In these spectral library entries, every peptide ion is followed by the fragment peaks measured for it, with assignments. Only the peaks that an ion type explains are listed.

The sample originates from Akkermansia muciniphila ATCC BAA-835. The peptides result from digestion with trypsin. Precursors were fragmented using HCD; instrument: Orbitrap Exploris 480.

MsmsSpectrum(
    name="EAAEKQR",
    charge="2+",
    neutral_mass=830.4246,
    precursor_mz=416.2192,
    peakList=[
    (101.108, 29, "imm K"),
    (102.055, 112, "a1"),
    (173.092, 180, "a2"),
    (175.119, 179, "y1"),
    (183.077, 44, "b2-18"),
    (201.087, 106, "b2"),
    (271.657, 52, "y4-18^2"),
    (272.122, 22, "b3"),
    (280.659, 24, "y4^2"),
    (303.176, 168, "y2"),
    (316.179, 129, "y5^2"),
    (351.699, 251, "y6^2"),
    (407.214, 1000, "precursor-18^2"),
    (414.248, 29, "y3-17"),
    (431.273, 260, "y3"),
    (542.306, 35, "y4-18"),
    (560.313, 226, "y4"),
    (631.351, 428, "y5"),
    (702.385, 61, "y6")
]
)
Conf.: 99%

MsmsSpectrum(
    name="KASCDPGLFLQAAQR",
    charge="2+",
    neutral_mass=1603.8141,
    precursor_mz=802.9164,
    peakList=[
    (101.107, 30, "a1"),
    (120.081, 14, "imm F"),
    (171.113, 10, "internal-GL"),
    (175.119, 55, "y1"),
    (182.128, 15, "b2-18"),
    (183.113, 23, "b2-17"),
    (200.139, 67, "b2"),
    (268.168, 12, "internal-PGL"),
    (270.145, 18, "b3-17"),
    (287.172, 30, "b3"),
    (303.179, 15, "y2"),
    (372.173, 12, "b4-18"),
    (374.216, 21, "y3"),
    (377.112, 18, "internal-ASCD"),
    (390.180, 30, "b4"),
    (445.253, 54, "y4"),
    (477.210, 17, "a5"),
    (487.197, 55, "b5-18"),
    (488.182, 37, "b5-17"),
    (505.207, 504, "b5"),
    (550.815, 56, "y10^2"),
    (556.286, 12, "y5-17"),
    (573.316, 61, "y5"),
    (656.375, 10, "internal-PGLFLQ"),
    (686.395, 89, "y6"),
    (772.366, 52, "b8"),
    (793.910, 69, "precursor-18^2"),
    (794.405, 82, "precursor-17^2"),
    (833.464, 164, "y7"),
    (919.432, 29, "b9"),
    (946.549, 43, "y8"),
    (1003.565, 88, "y9"),
    (1032.514, 24, "b10"),
    (1083.603, 27, "y10-17"),
    (1100.621, 1000, "y10"),
    (1160.573, 19, "b11"),
    (1215.648, 70, "y11"),
    (1302.653, 13, "b13"),
    (1318.655, 54, "y12"),
    (1405.692, 146, "y13"),
    (1476.729, 104, "y14")
]
)
Conf.: 99%

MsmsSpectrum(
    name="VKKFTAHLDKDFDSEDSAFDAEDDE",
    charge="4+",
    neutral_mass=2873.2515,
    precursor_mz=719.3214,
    peakList=[
    (102.055, 554, "imm E"),
    (110.071, 154, "imm H"),
    (120.081, 1000, "imm F"),
    (130.050, 237, "y1-18"),
    (148.060, 839, "y1"),
    (228.171, 133, "b2"),
    (245.077, 301, "y2-18"),
    (263.085, 542, "y2"),
    (314.098, 91, "internal-DSE-18"),
    (316.114, 187, "internal-DAE"),
    (332.109, 100, "internal-DSE"),
    (334.140, 148, "internal-AFD"),
    (360.104, 183, "y3-18"),
    (378.115, 182, "y3"),
    (431.138, 138, "internal-DAED"),
    (626.308, 133, "b16^3"),
    (655.318, 237, "b17^3"),
    (678.998, 168, "b18^3"),
    (679.332, 247, "b18^3+i"),
    (766.364, 365, "b20^3"),
    (816.926, 62, "b14^2"),
    (881.445, 138, "b15^2"),
    (938.959, 220, "b16^2"),
    (973.468, 142, "b17-18^2"),
    (982.475, 238, "b17^2"),
    (1008.987, 240, "b18-18^2"),
    (1017.995, 687, "b18^2"),
    (1040.588, 60, "b9"),
    (1091.534, 131, "b19^2"),
    (1140.041, 71, "b20-18^2"),
    (1149.045, 296, "b20^2"),
    (1184.561, 154, "b21^2")
]
)
Conf.: 99%

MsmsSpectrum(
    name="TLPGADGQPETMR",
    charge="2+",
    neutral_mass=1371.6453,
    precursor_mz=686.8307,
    peakList=[
    (101.071, 23, "imm Q"),
    (112.087, 21, "imm R-17"),
    (155.081, 67, "internal-PG"),
    (175.119, 282, "y1"),
    (187.144, 180, "a2"),
    (215.140, 51, "b2"),
    (226.120, 66, "internal-QP"),
    (341.145, 129, "internal-PGAD"),
    (407.208, 19, "y3"),
    (526.225, 75, "internal-PGADGQ"),
    (570.759, 50, "y11-18^2"),
    (571.251, 46, "y11-17^2"),
    (579.764, 1000, "y11^2"),
    (616.277, 33, "y5-17"),
    (633.302, 308, "y5"),
    (761.360, 40, "y6"),
    (818.382, 201, "y7"),
    (933.408, 109, "y8"),
    (1004.453, 62, "y9"),
    (1061.470, 199, "y10"),
    (1158.524, 239, "y11")
]
)
Conf.: 99%

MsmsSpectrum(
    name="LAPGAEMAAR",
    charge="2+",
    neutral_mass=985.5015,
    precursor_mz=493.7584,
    peakList=[
    (127.086, 31, "internal-PG-28"),
    (155.081, 117, "internal-PG"),
    (157.133, 96, "a2"),
    (175.119, 51, "y1"),
    (185.128, 52, "b2"),
    (226.118, 66, "internal-APG"),
    (246.156, 12, "y2"),
    (317.193, 42, "y3"),
    (355.161, 47, "internal-PGAE"),
    (392.688, 16, "y8-18^2"),
    (401.697, 1000, "y8^2"),
    (437.215, 25, "y9^2"),
    (448.234, 117, "y4"),
    (486.203, 10, "internal-PGAEM"),
    (557.235, 11, "internal-PGAEMA"),
    (559.268, 11, "y5-18"),
    (577.276, 113, "y5"),
    (648.313, 193, "y6"),
    (687.323, 14, "y7-18"),
    (705.335, 624, "y7"),
    (802.387, 313, "y8"),
    (873.427, 14, "y9")
]
)
Conf.: 99%